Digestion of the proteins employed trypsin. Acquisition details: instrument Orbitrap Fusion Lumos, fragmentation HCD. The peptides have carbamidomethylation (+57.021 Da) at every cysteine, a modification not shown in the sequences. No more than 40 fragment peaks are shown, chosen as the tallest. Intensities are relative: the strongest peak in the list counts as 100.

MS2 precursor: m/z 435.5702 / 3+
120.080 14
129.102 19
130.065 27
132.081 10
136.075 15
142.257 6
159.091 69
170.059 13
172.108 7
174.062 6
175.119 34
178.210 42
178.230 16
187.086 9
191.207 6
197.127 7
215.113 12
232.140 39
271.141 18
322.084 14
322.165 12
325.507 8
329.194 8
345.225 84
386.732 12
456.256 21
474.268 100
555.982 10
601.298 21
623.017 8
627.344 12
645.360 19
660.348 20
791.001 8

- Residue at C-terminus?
  R (arginine).

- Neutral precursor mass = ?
  That works out to 1303.689 Da: (m/z − 1.00728) × 3.

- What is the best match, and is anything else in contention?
  LK[GG]TTSWELGR (very high)

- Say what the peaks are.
  imm. W (159.091) | y1 (175.119) | y2-NH3 (215.113) | y2 (232.140) | y5-NH3++ (322.165) | y3 (345.225) | y4-H2O (456.256) | y4 (474.268) | b5-H2O (627.344) | b5 (645.360) | y5 (660.348)

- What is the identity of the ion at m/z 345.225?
  Ion: y3. m/z: 345.225. Corresponds to the last 3 residues (LGR), charge 1+.